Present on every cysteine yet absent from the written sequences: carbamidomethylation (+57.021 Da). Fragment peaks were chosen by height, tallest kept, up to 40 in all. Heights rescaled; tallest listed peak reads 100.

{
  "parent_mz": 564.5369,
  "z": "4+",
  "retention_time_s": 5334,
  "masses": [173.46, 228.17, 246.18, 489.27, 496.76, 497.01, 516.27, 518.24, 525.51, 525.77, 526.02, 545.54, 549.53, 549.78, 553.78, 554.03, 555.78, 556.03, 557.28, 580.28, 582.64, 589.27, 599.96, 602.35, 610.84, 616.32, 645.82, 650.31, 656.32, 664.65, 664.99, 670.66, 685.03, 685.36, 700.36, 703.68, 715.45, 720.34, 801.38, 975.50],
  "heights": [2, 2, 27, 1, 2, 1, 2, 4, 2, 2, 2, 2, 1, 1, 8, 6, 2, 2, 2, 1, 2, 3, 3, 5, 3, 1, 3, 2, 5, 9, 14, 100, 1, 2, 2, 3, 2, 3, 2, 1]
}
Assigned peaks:
246.18: y2
610.84: y11++
582.64: y16+++
616.32: y17+++
496.76: y18++++
700.36: y19+++
525.51: y19++++
518.24: b9++
589.27: b11++
645.82: b12++
599.96: b16+++
670.66: b18+++
703.68: b19+++
228.17: y2-H2O
497.01: y18++++ iso1
525.77: y19++++ iso1
526.02: y19++++ iso2
Best hit: (carb)-IDHTGFSPHAAIYSTRPDVK
How sure: 0.25
Close rivals: none found
Precursor neutral mass: 2254.118 Da

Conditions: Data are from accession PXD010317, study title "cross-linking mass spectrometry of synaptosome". Derived from Mus musculus. Cross-linking mass spectrometry with the MS-cleavable cross-linker DSSO was used to map protein-protein interactions and complex architecture in synaptosome and microsome fractions from mouse hippocampus and cerebellum. Each preparation was fractionated by strong cation exchange and the later, higher-charged fractions were analysed by LC-MS. The sample: run type: fraction series; strain: C57BL/6; material: cerebellum; extract: synaptosome fraction; treatment: DSSO cross-linking; fraction: SCX fraction 18. Proteins were cut into peptides with trypsin. Fragmentation was carried out by CID, with LTQ Orbitrap Elite as the instrument.